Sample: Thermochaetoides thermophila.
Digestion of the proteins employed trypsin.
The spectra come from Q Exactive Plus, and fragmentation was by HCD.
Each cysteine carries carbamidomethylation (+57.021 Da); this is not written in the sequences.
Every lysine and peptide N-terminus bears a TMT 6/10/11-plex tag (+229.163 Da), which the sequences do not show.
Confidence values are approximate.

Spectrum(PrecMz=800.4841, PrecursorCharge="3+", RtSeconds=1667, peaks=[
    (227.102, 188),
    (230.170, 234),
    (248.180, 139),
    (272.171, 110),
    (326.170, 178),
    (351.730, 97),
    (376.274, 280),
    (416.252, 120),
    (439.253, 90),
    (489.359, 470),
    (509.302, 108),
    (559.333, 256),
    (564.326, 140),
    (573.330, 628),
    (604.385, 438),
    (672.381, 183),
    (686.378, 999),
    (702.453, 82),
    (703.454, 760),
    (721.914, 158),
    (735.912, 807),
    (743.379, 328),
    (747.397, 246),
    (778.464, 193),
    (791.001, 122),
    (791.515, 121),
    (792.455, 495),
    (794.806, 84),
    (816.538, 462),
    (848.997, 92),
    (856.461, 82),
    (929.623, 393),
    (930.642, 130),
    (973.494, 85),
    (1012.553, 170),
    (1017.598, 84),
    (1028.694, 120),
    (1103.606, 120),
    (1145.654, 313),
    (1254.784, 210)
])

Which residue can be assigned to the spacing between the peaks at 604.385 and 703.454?
With a residue mass of 99.068, valine (V) matches the gap of 99.069.

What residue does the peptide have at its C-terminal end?
Lysine, K.

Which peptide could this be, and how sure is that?
KDEVSQPEVLIVDLK
Confidence: very strong, 99%

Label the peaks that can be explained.
m/z 686.378: b8 2+
m/z 735.912: b9 2+
m/z 703.454: y4
m/z 573.330: b6 2+
m/z 792.455: b10 2+
m/z 489.359: y2
m/z 816.538: y5
m/z 604.385: y3
m/z 929.623: y6
m/z 1145.654: b6
m/z 376.274: y1
m/z 230.170: intact tag
m/z 1254.784: y9
m/z 227.102: internal PE
m/z 326.170: internal PEV
m/z 564.326: b6-H2O 2+
m/z 416.252: b3 2+
m/z 1028.694: y7
m/z 509.302: b5 2+
m/z 351.730: b2 2+
m/z 848.997: b11 2+
m/z 439.253: internal PEVL
m/z 794.806: precursor-NH3 3+
m/z 1017.598: b5
m/z 702.453: b2

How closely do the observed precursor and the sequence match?
Computed m/z 800.4837, giving +0.5 ppm error.

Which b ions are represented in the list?
b2, b3, b5, b6, b8, b9, b10 and b11.

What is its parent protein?
Clathrin heavy chain (CTHT_0072960, G0SHQ1, Chaetomium thermophilum), residues 44 to 58.

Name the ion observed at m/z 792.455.
m/z 792.455 = b10 2+; the first 10 residues (KDEVSQPEVL), charge 2+.